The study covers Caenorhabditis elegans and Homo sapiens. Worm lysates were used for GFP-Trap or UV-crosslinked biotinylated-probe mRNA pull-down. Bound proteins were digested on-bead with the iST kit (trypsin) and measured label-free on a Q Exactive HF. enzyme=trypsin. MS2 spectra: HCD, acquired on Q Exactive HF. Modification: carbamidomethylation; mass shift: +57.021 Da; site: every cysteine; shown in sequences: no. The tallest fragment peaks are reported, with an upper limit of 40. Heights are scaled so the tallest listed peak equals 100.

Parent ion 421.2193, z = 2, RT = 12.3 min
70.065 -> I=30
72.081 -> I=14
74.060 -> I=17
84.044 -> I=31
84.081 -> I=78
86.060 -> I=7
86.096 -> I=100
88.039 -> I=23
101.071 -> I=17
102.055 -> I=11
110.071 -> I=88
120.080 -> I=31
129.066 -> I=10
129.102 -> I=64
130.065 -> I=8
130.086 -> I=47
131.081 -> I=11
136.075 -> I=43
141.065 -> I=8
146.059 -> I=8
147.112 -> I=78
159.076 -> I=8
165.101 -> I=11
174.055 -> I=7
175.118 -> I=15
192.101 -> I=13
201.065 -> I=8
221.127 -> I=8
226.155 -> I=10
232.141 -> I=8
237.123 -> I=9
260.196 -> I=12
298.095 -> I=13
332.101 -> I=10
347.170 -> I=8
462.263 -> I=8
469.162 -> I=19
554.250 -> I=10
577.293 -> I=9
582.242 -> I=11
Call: HCNGILK [high, 95%]
Modifications: only the fixed ones
Share of listed intensity explained: 58%
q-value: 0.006
Source protein: Bromodomain-containing protein 2 (BRD2, P25440)
Protein positions: 352-358
Order not shown by the fragments: H1-C2, N3-G4
Identified fragments: {"147.112": "y1", "260.196": "y2", "298.095": "b2", "469.162": "b4", "582.242": "b5", "129.102": "y1-18", "130.086": "y1-17", "554.250": "a5", "332.101": "internal-CNG", "84.081": "imm. K-17", "86.096": "imm. L/I", "110.071": "imm. H"}